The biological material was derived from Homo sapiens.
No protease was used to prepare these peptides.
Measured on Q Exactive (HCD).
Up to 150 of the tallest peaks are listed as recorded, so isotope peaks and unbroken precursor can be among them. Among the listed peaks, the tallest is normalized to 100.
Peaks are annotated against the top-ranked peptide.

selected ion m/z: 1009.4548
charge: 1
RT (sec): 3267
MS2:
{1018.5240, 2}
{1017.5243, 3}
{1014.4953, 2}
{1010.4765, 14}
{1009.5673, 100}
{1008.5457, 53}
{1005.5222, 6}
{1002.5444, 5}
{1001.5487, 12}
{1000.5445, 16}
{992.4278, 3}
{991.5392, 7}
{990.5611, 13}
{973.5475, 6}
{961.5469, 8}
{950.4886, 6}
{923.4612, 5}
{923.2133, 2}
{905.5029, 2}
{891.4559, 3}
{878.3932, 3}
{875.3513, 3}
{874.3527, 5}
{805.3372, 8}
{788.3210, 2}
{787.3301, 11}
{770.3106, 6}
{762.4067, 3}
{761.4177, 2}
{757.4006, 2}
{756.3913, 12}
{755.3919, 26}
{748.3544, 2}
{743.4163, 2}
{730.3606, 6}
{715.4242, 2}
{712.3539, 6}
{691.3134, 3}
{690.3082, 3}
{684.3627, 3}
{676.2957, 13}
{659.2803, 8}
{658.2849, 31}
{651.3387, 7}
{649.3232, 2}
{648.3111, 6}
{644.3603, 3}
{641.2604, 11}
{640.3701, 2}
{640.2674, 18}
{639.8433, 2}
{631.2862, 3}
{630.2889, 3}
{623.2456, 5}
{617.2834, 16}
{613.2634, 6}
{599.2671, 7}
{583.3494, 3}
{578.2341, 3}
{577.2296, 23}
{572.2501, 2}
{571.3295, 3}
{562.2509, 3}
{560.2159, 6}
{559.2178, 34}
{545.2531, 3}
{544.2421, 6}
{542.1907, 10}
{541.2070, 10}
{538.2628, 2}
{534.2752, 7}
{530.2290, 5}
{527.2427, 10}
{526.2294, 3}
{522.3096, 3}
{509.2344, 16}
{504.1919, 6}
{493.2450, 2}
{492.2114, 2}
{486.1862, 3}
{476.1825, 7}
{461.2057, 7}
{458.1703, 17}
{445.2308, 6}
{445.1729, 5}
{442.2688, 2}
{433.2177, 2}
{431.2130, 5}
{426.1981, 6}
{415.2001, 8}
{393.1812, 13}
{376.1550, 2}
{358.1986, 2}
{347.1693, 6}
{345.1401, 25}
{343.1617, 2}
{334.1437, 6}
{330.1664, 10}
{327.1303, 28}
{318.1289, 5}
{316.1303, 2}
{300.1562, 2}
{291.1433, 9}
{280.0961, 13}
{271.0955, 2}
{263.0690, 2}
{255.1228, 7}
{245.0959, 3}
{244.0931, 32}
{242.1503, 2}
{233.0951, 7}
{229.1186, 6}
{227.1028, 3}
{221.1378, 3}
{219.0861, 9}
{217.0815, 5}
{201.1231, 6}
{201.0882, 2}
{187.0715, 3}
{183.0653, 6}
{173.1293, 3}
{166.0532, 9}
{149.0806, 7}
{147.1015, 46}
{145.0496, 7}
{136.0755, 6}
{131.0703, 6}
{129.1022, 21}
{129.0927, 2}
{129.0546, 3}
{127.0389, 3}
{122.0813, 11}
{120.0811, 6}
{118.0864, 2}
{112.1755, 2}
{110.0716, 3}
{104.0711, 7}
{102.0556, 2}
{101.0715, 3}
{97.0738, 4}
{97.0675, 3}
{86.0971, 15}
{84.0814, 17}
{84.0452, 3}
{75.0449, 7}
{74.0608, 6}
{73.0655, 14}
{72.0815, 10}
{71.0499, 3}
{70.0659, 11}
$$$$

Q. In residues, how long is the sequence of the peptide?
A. The peptide is 9 residues long.

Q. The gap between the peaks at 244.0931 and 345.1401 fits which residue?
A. The match is threonine (T): gap 101.0470, residue mass 101.0477.

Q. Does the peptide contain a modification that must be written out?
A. None.

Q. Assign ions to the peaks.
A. b5-H2O = 559.2178, b2 = 244.0931, b6-H2O = 658.2849, b3 = 345.1401, b5 = 577.2296, b4-H2O = 458.1703, b6 = 676.2957, b7-H2O = 787.3301, internal-TVE = 330.1664, immonium V = 72.0815, b7 = 805.3372, b4 = 476.1825, internal-MTVE = 461.2057, y5 = 534.2752, internal-TMT = 334.1437, immonium T = 74.0608, b5-H2O M+1 = 560.2159, b8-H2O = 874.3527, b5 M+1 = 578.2341, b2 M+1 = 245.0959, prec-NH3 = 992.4278, immonium E-H2O = 84.0452, b8-H2O M+1 = 875.3513, internal-TMT-H2O = 316.1303, y7-H2O = 748.3544, immonium E = 102.0556, y1 = 118.0864, b7-NH3 = 788.3210

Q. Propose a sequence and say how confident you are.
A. NETMTVESV
Estimated probability: 99%